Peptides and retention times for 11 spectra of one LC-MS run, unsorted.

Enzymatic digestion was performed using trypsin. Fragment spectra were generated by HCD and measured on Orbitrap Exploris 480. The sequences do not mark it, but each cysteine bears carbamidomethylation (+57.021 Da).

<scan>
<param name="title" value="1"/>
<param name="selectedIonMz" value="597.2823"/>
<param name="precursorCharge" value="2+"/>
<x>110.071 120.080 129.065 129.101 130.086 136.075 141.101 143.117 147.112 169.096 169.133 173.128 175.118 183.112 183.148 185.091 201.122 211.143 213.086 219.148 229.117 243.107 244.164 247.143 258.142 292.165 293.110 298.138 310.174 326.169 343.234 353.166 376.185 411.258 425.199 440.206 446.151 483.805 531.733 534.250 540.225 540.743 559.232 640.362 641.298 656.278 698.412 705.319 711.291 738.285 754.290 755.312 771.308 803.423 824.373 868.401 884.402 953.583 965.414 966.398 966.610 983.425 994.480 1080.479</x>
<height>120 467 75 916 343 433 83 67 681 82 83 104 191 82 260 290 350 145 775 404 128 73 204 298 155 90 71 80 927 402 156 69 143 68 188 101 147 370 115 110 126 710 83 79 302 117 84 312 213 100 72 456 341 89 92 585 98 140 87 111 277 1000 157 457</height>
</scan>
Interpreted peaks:
  147.112 y1
  310.174 y2
  425.199 y3
  540.225 y4
  755.312 y6
  868.401 y7
  983.425 y8
  1080.479 y9
  540.743 y9 2+
  211.143 b2
  326.169 b3
  884.402 b8
  129.101 y1-H2O
  130.086 y1-NH3
  292.165 y2-H2O
  738.285 y6-NH3
  965.414 y8-H2O
  966.398 y8-NH3
  531.733 y9-H2O 2+
  183.148 a2
  185.091 int. PD-CO
  201.122 int. DL-CO
  213.086 int. PD
  229.117 int. DL
  446.151 int. NTDD
  136.075 immonium Y
Matches:
* LPDLNTDDYK	firm, 99%
RT (min): 33.2

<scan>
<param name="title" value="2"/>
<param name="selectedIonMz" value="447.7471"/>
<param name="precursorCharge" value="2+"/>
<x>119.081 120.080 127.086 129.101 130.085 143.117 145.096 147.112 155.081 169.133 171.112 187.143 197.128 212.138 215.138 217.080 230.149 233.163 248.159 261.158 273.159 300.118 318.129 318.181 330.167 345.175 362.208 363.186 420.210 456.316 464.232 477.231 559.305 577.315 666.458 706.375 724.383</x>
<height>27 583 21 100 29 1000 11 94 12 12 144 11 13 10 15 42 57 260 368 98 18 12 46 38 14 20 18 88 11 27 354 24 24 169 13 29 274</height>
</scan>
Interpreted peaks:
  147.112 y1
  248.159 y2
  363.186 y3
  464.232 y4
  577.315 y5
  724.383 y6
  171.112 b2
  318.181 b3
  129.101 y1-H2O
  130.085 y1-NH3
  230.149 y2-H2O
  345.175 y3-H2O
  559.305 y5-H2O
  706.375 y6-H2O
  143.117 a2
  187.143 int. IT-CO
  197.128 int. IT-H2O
  215.138 int. IT
  217.080 int. TD
  233.163 int. IF-CO
  261.158 int. IF
  300.118 int. TDT-H2O
  318.129 int. TDT
  330.167 int. ITD
  477.231 int. FITD
  120.080 immonium F
Matches:
* GIFITDTK	firm, 99%
RT (min): 32.5

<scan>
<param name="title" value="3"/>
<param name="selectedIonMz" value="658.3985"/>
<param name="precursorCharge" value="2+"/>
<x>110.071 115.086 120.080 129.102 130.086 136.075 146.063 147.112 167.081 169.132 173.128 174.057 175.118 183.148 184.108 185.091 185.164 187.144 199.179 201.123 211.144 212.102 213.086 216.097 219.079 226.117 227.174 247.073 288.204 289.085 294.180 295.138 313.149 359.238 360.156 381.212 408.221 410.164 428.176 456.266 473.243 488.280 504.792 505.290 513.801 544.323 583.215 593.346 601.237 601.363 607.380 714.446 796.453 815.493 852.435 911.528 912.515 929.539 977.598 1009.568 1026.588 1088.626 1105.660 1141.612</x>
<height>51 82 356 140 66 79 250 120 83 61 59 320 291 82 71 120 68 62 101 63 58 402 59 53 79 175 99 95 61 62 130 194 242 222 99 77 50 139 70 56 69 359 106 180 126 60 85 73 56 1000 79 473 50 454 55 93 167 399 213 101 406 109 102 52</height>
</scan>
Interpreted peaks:
  147.112 y1
  294.180 y2
  607.380 y5
  977.598 y9
  1105.660 y10
  211.144 b2
  796.453 b8
  129.102 y1-H2O
  130.086 y1-NH3
  1088.626 y10-NH3
  544.323 y10-H2O 2+
  593.346 y11-NH3 2+
  183.148 a2
  120.080 immonium F
Matches:
* IPQGSLISLLFK	firm, 99%
RT (min): 55.4

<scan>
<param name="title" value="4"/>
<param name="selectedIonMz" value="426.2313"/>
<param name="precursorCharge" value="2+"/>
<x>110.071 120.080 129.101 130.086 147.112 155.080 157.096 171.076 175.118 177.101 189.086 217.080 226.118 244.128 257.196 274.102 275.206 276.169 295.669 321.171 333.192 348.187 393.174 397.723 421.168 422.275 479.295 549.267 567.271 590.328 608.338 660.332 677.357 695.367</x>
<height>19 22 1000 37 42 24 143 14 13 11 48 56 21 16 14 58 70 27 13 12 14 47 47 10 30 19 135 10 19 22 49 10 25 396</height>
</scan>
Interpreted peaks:
  147.112 y1
  275.206 y2
  422.275 y3
  479.295 y4
  608.338 y5
  695.367 y6
  348.187 y6 2+
  397.723 y7 2+
  157.096 b2
  244.128 b3
  130.086 y1-NH3
  257.196 y2-H2O
  590.328 y5-H2O
  295.669 y5-H2O 2+
  677.357 y6-H2O
  226.118 b3-H2O
  129.101 a2
  189.086 int. SE-CO
  217.080 int. SE
  274.102 int. SEG
  276.169 int. FK
  333.192 int. GFK
  421.168 int. SEGF
  120.080 immonium F
Matches:
* GVSEGFKK	firm, 99%
RT (min): 14.2

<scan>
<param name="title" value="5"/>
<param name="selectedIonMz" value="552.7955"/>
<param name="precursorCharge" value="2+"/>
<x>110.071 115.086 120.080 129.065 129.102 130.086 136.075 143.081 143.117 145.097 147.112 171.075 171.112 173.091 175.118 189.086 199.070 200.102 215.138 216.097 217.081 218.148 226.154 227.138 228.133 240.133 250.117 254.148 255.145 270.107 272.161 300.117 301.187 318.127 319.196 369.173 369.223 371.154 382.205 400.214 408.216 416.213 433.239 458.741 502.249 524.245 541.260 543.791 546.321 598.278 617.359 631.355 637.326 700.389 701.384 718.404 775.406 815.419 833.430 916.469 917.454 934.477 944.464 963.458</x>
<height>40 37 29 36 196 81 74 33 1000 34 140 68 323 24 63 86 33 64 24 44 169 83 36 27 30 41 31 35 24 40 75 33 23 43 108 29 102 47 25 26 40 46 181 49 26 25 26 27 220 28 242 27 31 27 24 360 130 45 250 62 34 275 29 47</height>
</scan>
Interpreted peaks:
  147.112 y1
  218.148 y2
  319.196 y3
  433.239 y4
  546.321 y5
  617.359 y6
  718.404 y7
  833.430 y8
  934.477 y9
  171.112 b2
  272.161 b3
  129.102 y1-H2O
  130.086 y1-NH3
  301.187 y3-H2O
  416.213 y4-NH3
  700.389 y7-H2O
  701.384 y7-NH3
  815.419 y8-H2O
  408.216 y8-H2O 2+
  916.469 y9-H2O
  917.454 y9-NH3
  458.741 y9-H2O 2+
  254.148 b3-H2O
  369.173 b4-H2O
  541.260 b6-H2O
  143.117 a2
  543.791 p-H2O 2+
  145.097 int. TA-CO
  173.091 int. TA
  189.086 int. TD-CO
  199.070 int. TD-H2O
  215.138 int. LT
  216.097 int. NT
  217.081 int. TD
  228.133 int. LN
  300.117 int. TDT-H2O
  318.127 int. TDT
  400.214 int. TALN
Matches:
* GLTDTALNTAK	firm, 99%
RT (min): 27.4

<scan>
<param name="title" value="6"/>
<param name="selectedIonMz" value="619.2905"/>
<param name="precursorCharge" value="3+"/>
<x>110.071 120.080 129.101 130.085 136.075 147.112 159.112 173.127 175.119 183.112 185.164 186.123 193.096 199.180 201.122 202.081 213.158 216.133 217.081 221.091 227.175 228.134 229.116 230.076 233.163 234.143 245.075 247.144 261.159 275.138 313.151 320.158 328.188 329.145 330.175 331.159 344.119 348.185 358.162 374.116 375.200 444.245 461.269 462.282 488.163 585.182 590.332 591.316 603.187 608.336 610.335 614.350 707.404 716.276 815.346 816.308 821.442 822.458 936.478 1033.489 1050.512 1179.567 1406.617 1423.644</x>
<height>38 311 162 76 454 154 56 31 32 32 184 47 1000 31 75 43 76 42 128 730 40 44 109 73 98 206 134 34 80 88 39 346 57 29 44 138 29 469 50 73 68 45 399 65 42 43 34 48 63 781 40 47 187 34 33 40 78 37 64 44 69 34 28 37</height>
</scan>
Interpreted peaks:
  147.112 y1
  234.143 y2
  348.185 y3
  461.269 y4
  608.336 y5
  707.404 y6
  821.442 y7
  936.478 y8
  1050.512 y9
  1179.567 y10
  221.091 b2
  320.158 b3
  129.101 y1-H2O
  130.085 y1-NH3
  216.133 y2-H2O
  330.175 y3-H2O
  331.159 y3-NH3
  444.245 y4-NH3
  591.316 y5-NH3
  1033.489 y9-NH3
  193.096 a2
  185.164 int. VI-CO
  201.122 int. ID-CO
  202.081 int. NS
  213.158 int. VI
  217.081 int. DE-CO
  228.134 int. IN
  229.116 int. ID
  230.076 int. ND
  233.163 int. FI-CO
  245.075 int. DE
  247.144 int. VF
  261.159 int. FI
  329.145 int. DNV
  344.119 int. NDN
  374.116 int. DEE
  375.200 int. FIN
  488.163 int. DEEN
  120.080 immonium F
  136.075 immonium Y
Matches:
* GYVIDEENDNVFINSK	firm, 99%
RT (min): 40.6

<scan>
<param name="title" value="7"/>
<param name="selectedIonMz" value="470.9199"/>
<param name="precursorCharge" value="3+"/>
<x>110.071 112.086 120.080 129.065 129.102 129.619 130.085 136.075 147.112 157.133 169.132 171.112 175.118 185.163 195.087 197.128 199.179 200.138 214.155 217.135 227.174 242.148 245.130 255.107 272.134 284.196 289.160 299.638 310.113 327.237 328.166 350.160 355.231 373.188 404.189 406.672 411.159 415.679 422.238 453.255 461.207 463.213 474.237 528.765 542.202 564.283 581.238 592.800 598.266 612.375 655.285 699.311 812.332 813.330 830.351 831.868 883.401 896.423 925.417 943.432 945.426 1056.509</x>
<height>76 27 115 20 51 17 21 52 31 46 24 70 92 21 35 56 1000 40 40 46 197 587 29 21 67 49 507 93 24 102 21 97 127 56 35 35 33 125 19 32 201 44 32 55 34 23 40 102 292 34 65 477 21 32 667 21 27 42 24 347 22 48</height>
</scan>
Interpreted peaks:
  175.118 y1
  289.160 y2
  404.189 y3
  461.207 y4
  598.266 y5
  299.638 y5 2+
  699.311 y6
  350.160 y6 2+
  830.351 y7
  415.679 y7 2+
  943.432 y8
  1056.509 y9
  528.765 y9 2+
  564.283 y10 2+
  592.800 y11 2+
  227.174 b2
  284.196 b3
  355.231 b4
  272.134 y2-NH3
  581.238 y5-NH3
  812.332 y7-H2O
  813.330 y7-NH3
  406.672 y7-H2O 2+
  925.417 y8-H2O
  463.213 y8-H2O 2+
  199.179 a2
  327.237 a4
  129.065 int. GA
  171.112 int. IG
  195.087 int. HG
  217.135 int. IM-CO
  242.148 int. IGA
  245.130 int. IM
  310.113 int. HGD
  411.159 int. THGD
  110.071 immonium H
  112.086 immonium R-NH3
Matches:
* LIGAIIMTHGDNR	firm, 99%
RT (min): 36.0

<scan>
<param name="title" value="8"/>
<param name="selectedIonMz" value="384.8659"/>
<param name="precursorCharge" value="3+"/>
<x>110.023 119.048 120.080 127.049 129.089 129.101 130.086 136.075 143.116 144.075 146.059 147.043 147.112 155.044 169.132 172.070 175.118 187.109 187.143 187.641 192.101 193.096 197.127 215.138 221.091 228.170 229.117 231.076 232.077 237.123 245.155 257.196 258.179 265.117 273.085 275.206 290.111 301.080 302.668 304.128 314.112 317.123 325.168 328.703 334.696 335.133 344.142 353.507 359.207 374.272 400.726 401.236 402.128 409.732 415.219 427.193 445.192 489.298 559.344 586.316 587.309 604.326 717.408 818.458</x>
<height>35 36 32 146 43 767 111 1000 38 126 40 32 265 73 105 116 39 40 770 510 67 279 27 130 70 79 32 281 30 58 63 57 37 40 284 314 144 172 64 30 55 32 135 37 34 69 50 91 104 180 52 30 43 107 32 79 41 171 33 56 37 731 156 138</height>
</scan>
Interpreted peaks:
  147.112 y1
  275.206 y2
  374.272 y3
  187.641 y3 2+
  489.298 y4
  245.155 y4 2+
  604.326 y5
  302.668 y5 2+
  717.408 y6
  359.207 y6 2+
  818.458 y7
  409.732 y7 2+
  172.070 b2
  335.133 b3
  129.101 y1-H2O
  130.086 y1-NH3
  257.196 y2-H2O
  258.179 y2-NH3
  586.316 y5-H2O
  400.726 y7-H2O 2+
  155.044 b2-NH3
  317.123 b3-H2O
  144.075 a2
  187.143 int. TL-CO
  193.096 int. GY-CO
  197.127 int. TL-H2O
  215.138 int. TL
  221.091 int. GY
  228.170 int. VK
  229.117 int. LD
  237.123 int. YT-CO
  265.117 int. YT
  344.142 int. LDD
  445.192 int. TLDD
  136.075 immonium Y
Matches:
* NGYTLDDVKK	firm, 99%
RT (min): 23.5

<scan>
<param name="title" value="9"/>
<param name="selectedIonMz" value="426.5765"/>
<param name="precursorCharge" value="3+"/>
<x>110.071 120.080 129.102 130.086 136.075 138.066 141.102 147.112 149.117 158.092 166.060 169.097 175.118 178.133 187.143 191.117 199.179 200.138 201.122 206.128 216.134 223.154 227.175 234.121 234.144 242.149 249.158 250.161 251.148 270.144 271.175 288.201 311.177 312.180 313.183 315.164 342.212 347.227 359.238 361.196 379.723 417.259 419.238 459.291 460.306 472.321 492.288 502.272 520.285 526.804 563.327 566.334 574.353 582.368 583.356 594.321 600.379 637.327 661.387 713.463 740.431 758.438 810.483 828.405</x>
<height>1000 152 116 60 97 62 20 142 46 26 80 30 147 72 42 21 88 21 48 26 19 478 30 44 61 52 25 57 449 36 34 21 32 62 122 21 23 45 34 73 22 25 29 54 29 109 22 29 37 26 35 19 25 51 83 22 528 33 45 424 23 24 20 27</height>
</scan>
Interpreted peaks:
  147.112 y1
  234.144 y2
  347.227 y3
  460.306 y4
  574.353 y5
  661.387 y6
  758.438 y7
  379.723 y7 2+
  251.148 b2
  419.238 b4
  520.285 b5
  129.102 y1-H2O
  130.086 y1-NH3
  216.134 y2-H2O
  740.431 y7-H2O
  502.272 b5-H2O
  223.154 a2
  492.288 a5
  141.102 int. PA-CO
  169.097 int. PA
  199.179 int. LL-CO
  201.122 int. LS
  227.175 int. LL
  270.144 int. PAT
  315.164 int. SNL
  110.071 immonium H
Matches:
* IHPATPSNLLSK	firm, 99%
RT (min): 29.2

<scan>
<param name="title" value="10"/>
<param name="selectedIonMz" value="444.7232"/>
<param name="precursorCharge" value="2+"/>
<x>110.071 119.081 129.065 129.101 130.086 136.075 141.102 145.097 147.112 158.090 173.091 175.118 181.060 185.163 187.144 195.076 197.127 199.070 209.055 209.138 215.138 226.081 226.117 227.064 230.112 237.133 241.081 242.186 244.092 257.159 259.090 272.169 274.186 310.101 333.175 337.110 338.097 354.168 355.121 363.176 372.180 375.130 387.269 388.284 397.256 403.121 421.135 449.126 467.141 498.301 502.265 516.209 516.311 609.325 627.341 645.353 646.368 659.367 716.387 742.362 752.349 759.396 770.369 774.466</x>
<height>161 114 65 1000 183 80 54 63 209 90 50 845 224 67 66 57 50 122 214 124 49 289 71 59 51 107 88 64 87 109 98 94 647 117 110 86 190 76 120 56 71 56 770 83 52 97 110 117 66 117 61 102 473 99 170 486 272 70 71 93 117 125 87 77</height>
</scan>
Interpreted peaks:
  175.118 y1
  274.186 y2
  387.269 y3
  516.311 y4
  645.353 y5
  759.396 y6
  244.092 b2
  158.090 y1-NH3
  257.159 y2-NH3
  498.301 y4-H2O
  627.341 y5-H2O
  226.081 b2-H2O
  227.064 b2-NH3
  355.121 b3-H2O
  241.081 int. EE-H2O
  259.090 int. EE
Matches:
* ENEELVR	firm, 99%
RT (min): 18.9

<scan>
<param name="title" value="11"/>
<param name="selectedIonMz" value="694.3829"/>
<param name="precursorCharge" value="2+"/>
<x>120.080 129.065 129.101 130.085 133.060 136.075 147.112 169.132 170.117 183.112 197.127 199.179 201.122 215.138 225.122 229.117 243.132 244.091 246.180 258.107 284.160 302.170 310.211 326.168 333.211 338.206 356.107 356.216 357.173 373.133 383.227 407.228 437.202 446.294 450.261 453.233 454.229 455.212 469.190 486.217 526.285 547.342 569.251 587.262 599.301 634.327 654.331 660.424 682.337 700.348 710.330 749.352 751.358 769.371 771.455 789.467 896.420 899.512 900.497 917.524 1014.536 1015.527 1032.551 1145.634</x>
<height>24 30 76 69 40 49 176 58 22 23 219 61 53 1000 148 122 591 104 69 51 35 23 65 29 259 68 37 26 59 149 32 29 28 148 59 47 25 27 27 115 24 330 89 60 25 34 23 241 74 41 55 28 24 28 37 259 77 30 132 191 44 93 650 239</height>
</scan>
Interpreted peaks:
  147.112 y1
  246.180 y2
  333.211 y3
  446.294 y4
  547.342 y5
  660.424 y6
  789.467 y7
  917.524 y8
  1032.551 y9
  1145.634 y10
  243.132 b2
  356.216 b3
  599.301 b5
  129.101 y1-H2O
  130.085 y1-NH3
  771.455 y7-H2O
  899.512 y8-H2O
  900.497 y8-NH3
  450.261 y8-H2O 2+
  1014.536 y9-H2O
  1015.527 y9-NH3
  225.122 b2-H2O
  338.206 b3-H2O
  453.233 b4-H2O
  710.330 b6-H2O
  215.138 a2
  183.112 int. LS-H2O
  201.122 int. LS
  229.117 int. ID
  244.091 int. DQ
  258.107 int. QE
  284.160 int. TLS-H2O
  302.170 int. TLS
  357.173 int. IDQ
  373.133 int. DQE
  486.217 int. IDQE
Matches:
* ELIDQEITLSVK	firm, 99%
RT (min): 43.8